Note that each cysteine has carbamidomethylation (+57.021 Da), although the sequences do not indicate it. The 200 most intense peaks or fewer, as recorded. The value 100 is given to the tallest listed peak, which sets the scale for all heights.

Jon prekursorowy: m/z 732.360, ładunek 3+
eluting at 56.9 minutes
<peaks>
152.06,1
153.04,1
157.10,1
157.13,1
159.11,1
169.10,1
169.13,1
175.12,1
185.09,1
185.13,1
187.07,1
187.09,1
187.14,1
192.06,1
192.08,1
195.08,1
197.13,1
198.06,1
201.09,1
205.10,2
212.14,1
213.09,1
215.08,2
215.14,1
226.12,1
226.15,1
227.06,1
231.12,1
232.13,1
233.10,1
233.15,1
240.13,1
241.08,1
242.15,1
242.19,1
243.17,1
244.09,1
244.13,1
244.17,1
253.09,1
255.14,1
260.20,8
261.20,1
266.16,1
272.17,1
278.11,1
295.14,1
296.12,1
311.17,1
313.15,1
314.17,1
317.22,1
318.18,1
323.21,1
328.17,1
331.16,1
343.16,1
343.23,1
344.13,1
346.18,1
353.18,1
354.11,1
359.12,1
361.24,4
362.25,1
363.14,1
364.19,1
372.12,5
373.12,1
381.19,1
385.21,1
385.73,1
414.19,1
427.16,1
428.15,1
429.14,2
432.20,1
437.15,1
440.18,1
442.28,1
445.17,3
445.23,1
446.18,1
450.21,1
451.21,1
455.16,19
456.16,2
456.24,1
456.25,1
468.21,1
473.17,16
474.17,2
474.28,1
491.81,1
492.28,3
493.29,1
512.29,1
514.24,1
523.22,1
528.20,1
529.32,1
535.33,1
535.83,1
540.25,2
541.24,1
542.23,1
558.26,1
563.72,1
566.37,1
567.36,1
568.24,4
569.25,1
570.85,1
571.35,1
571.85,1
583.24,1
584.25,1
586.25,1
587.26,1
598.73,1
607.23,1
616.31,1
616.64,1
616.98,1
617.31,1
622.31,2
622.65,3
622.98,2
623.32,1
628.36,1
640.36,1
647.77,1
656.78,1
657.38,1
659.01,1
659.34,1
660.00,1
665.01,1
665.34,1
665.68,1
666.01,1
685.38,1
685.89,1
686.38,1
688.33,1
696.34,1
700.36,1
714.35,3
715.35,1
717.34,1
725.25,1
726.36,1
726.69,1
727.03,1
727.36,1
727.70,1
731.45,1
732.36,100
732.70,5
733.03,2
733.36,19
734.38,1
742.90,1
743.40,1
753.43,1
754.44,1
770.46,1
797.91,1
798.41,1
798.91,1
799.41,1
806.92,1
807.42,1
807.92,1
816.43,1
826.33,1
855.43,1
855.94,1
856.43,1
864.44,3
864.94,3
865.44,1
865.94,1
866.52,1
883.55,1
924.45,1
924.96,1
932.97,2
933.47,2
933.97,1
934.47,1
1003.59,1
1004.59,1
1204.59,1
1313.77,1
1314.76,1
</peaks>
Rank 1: SDKHDQDNDASVLLQTRPR
Certainty: 90%
Modified residues: none
Formula: C89H147N31O34
Monoisotopic mass: 2194.0727 Da
Explained intensity: 16%
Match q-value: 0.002
From protein: ATP-dependent Clp protease adapter protein ClpS (clpS, Q5LMA7)
Protein positions: 9-27
Taxon: Ruegeria pomeroyi
Neutral mass: 2194.058 Da
Order not fixed by the main ion series: S1-D2, T16-R17
Ion assignments:
- 175.12: y1
- 255.14: y2-NH3
- 272.17: y2
- 313.15: b3-H2O
- 331.16: b3
- 385.73: y6++
- 442.28: y7++
- 450.21: b4-H2O
- 451.21: b4-H2O isotope
- 468.21: b4
- 491.81: y8++
- 512.29: y4-NH3
- 528.20: b9++
- 529.32: y4
- 535.33: y9++
- 535.83: y9++ isotope
- 563.72: b10++
- 570.85: y10++
- 571.35: y10++ isotope
- 571.85: y10++ 2nd isotope
- 583.24: b5
- 598.73: b11-NH3++
- 607.23: b11++
- 622.31: y16+++
- 622.65: y16+++ isotope
- 622.98: y16+++ 2nd isotope
- 623.32: y16+++ 3rd isotope
- 628.36: y11++
- 640.36: y5-NH3
- 647.77: b12-H2O++
- 656.78: b12++
- 657.38: y5
- 665.01: y17+++
- 665.34: y17+++ isotope
- 665.68: y17+++ 2nd isotope
- 666.01: y17+++ 3rd isotope
- 685.38: y12++
- 685.89: y12++ isotope
- 686.38: y12++ 2nd isotope
- 726.36: parent-H2O+++
- 726.69: parent-NH3+++
- 727.03: parent-NH3+++ isotope
- 734.38: y13-NH3++
- 742.90: y13++
- 743.40: y13++ isotope
- 753.43: y6-NH3
- 754.44: y6-NH3 isotope
- 770.46: y6
- 797.91: y14-H2O++
- 798.41: y14-NH3++
- 798.91: y14-NH3++ isotope
- 799.41: y14-NH3++ 2nd isotope
- 806.92: y14++
- 807.42: y14++ isotope
- 807.92: y14++ 2nd isotope
- 826.33: b7
- 855.43: y15-H2O++
- 855.94: y15-NH3++
- 864.44: y15++
- 864.94: y15++ isotope
- 865.44: y15++ 2nd isotope
- 865.94: y15++ 3rd isotope
- 866.52: y7-NH3
- 883.55: y7
- 924.45: y16-NH3++
- 924.96: y16-NH3++ isotope
- 932.97: y16++
- 933.47: y16++ isotope
- 933.97: y16++ 2nd isotope
- 934.47: y16++ 3rd isotope

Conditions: Species in the dataset: Alteromonas macleodii and Ruegeria pomeroyi DSS-3. Experimental condition: strain: DSS-3; material: cells; medium: glucose + acetate. Cleavage enzyme: trypsin. Mass spectrometer: Orbitrap Fusion.